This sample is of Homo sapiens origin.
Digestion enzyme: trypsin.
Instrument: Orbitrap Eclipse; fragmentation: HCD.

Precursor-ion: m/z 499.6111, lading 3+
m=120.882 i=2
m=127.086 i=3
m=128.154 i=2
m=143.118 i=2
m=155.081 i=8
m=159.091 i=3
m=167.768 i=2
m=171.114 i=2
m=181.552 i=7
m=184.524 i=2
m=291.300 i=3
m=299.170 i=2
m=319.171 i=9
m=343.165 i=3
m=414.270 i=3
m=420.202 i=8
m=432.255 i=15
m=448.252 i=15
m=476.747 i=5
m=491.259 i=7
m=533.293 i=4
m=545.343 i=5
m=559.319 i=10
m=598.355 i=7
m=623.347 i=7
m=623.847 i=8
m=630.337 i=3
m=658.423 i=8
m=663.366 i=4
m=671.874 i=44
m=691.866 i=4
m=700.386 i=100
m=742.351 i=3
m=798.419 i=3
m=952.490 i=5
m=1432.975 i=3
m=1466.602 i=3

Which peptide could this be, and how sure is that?
1. PGPQTRSDLLLSGR (prob. 99%)

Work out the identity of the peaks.
ion	m/z
a2	127.086
b2	155.081
y3	319.171
b8++	420.202
y4	432.255
y12+++	448.252
b9++	476.747
b10++	533.293
y5	545.343
y10++	559.319
y11++	623.347
y11++ M+1	623.847
y6	658.423
y12-NH3++	663.366
y12++	671.874
y13-NH3++	691.866
y13++	700.386
b9	952.490